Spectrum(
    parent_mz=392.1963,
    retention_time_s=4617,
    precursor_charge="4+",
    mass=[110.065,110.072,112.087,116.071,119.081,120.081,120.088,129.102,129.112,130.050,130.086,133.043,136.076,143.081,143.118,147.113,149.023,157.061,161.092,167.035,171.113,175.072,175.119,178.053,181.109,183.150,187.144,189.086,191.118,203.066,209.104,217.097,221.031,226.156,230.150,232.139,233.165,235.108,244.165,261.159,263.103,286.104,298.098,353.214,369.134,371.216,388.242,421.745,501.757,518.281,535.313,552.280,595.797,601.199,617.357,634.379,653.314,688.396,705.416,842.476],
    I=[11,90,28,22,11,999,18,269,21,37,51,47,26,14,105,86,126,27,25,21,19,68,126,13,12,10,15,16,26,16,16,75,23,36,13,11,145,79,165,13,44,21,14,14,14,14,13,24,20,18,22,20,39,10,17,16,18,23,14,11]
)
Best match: LFDSTC[Carbamidomethyl]HAVFGRR [confident]
Monoisotopic mass: 1564.7569 Da; Intensity explained: 67%; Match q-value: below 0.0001; Taxon: Leishmania tarentolae; Measured neutral mass: 1564.756 Da; Residues the ladder does not order: L1-F2, G11-R12
Fragment ions: 120.081 -> imm. F | 233.165 -> a2 | 175.119 -> y1 | 143.118 -> int AV-CO | 110.072 -> imm. H | 235.108 -> int FD-CO | 175.072 -> int DS-CO | 130.086 -> y3^3+ | 133.043 -> imm. C(cam) | 263.103 -> int FD | 595.797 -> y10^2+ | 112.087 -> imm. R-NH3 | 161.092 -> int ST-CO | 421.745 -> y7^2+ | 688.396 -> y6-NH3 | 535.313 -> y4 | 129.112 -> imm. R | 501.757 -> y8^2+ | 552.280 -> y9^2+ | 171.113 -> int AV | 653.314 -> y11^2+ | 518.281 -> y4-NH3 | 617.357 -> y5-NH3 | 189.086 -> int ST | 203.066 -> int DS | 209.104 -> int HA | 634.379 -> y5 | 369.134 -> int C[Carbamidomethyl]HA | 298.098 -> int C[Carbamidomethyl]H | 371.216 -> y3-NH3 | 705.416 -> y6 | 353.214 -> y6^2+ | 388.242 -> y3 | 261.159 -> b2 | 181.109 -> int HA-CO | 842.476 -> y7

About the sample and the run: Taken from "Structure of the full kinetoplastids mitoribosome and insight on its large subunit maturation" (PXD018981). Species in the dataset: Leishmania tarentolae and Trypanosoma cruzi cruzi. enzyme=trypsin. MS/MS on Q Exactive, fragmentation by HCD.